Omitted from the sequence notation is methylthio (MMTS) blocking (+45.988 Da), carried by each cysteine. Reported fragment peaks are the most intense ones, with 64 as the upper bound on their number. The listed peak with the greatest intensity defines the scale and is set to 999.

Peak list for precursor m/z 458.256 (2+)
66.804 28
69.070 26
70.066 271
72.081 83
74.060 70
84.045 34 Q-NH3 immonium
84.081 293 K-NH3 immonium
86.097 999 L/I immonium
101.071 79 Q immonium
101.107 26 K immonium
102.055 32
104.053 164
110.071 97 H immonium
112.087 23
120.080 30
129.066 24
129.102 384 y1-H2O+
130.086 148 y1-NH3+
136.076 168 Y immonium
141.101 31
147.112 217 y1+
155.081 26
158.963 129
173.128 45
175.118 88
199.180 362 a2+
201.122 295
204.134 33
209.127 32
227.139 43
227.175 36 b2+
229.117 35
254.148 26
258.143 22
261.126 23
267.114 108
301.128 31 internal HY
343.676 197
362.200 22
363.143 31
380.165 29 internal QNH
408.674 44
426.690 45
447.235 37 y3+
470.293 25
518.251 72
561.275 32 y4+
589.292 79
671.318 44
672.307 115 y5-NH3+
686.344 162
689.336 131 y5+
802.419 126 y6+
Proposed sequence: IIQNHYK (high)
Modifications: none
Elemental formula: C42H66N12O11
Explained intensity: 58%
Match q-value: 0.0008
Source protein: DNA polymerase alpha subunit B (POL12, P38121)
Position in protein: 271-277
Protein's organism: Saccharomyces cerevisiae
Precursor neutral mass: 914.497 Da
Residues whose order the peaks leave open: H5-Y6

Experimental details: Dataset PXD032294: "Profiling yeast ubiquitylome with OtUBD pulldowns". Origin (species): Saccharomyces cerevisiae. Recorded for this sample: material: whole cell lysate, affinity pulldown eluate; medium: YPD; time: mid-exponential phase. The peptides result from digestion with trypsin. MS used: Q Exactive.